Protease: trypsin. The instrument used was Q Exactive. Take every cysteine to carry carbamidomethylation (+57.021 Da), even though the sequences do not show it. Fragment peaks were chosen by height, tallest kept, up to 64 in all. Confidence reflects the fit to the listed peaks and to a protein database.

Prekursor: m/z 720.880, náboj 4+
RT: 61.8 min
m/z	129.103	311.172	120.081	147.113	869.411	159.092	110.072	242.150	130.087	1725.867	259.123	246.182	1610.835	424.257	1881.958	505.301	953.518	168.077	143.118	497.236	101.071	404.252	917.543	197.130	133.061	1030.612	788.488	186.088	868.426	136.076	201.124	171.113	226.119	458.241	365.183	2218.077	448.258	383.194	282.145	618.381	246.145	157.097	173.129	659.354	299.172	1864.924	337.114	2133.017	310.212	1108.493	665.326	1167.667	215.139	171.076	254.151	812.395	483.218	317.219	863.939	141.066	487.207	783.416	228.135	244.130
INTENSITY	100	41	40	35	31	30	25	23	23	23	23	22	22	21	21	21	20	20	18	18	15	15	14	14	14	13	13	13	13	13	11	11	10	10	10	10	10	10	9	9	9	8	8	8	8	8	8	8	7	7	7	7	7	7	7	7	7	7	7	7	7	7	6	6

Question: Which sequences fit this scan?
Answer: QGLTDKWGIGVDSNQNHLEGIITSAVK
Certainty: confident

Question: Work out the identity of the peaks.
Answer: 129.10 y1-H2O, 147.11 y1, 869.41 b8-NH3, 159.09 immonium W, 110.07 immonium H, 130.09 y1-NH3, 1725.87 y16, 246.18 y2, 1610.84 y15, 1881.96 y18, 505.30 y5, 168.08 b2-H2O, 143.12 GL-CO internal, 497.24 b5-H2O, 101.07 a1, 404.25 y4, 917.54 y9, 197.13 LT-H2O internal, 1030.61 y10, 788.49 y8, 186.09 b2, 868.43 b8-H2O, 171.11 GL internal, 383.19 b4-NH3, 282.15 b3-NH3, 618.38 y6, 157.10 GV internal, 299.17 b3, 1864.92 y18-NH3, 2133.02 b20-NH3, 1167.67 y11, 215.14 LT internal, 812.40 b7-NH3, 317.22 y3, 228.14 GIG internal, 244.13 DK internal

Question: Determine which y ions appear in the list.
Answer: y1, y2, y3, y4, y5, y6, y8, y9, y10, y11, y15, y16 and y18.

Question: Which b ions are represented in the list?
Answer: b2 and b3.

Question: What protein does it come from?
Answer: BMP family ABC transporter substrate-binding protein (FUT82_12460, A0AAE6M7N3, Treponema phagedenis), residues 251 to 277.